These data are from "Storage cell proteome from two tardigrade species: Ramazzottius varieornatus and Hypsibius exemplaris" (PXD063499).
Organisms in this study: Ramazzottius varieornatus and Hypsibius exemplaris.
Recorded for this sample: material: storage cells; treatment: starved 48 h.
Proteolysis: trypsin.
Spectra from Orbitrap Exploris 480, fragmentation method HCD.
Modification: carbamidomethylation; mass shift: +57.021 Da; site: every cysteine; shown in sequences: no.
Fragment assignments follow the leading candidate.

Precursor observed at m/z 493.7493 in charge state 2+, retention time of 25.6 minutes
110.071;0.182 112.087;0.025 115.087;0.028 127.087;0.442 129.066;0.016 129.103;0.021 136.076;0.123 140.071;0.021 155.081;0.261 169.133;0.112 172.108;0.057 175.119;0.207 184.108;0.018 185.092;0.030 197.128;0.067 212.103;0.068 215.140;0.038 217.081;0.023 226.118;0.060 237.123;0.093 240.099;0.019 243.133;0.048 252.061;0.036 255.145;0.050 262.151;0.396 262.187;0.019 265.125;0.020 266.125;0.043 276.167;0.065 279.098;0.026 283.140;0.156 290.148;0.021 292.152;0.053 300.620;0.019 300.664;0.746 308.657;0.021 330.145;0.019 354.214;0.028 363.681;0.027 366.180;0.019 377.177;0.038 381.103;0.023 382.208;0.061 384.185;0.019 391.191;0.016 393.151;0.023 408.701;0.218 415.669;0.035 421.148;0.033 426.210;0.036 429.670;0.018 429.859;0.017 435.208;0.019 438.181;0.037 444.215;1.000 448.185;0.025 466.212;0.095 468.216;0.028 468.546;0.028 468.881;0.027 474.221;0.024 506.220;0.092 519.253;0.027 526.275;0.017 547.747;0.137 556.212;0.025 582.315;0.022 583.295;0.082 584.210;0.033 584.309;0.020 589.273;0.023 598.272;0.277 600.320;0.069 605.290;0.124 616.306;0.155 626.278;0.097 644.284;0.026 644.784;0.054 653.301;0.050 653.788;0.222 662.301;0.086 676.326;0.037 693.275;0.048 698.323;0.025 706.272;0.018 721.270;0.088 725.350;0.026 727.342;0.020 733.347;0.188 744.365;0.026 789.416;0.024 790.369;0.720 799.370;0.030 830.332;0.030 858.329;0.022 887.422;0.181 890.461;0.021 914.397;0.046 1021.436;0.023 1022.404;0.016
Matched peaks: imm(R-NH3) (112.09), a2 (169.13), y1 (175.12), b2 (197.13), PGG internal (212.10), y2 (262.15), PGGA internal (283.14), a5 (354.21), y3 (377.18), b5 (382.21), y9-H2O^2+ (435.21), y9^2+ (444.22), y4 (506.22), y5 (605.29), y6 (676.33), b8 (725.35), y7 (733.35), y8 (790.37), y9 (887.42)
Top candidate: VPGGAVEDSR
Reliability: firm, 99%
Lower-ranked matches: n/a
Mods: none
Theoretical neutral mass: 985.4829 Da
Bonds covered: 9 of 9
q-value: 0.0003
Neutral mass: 985.484 Da
Order taken from the database: none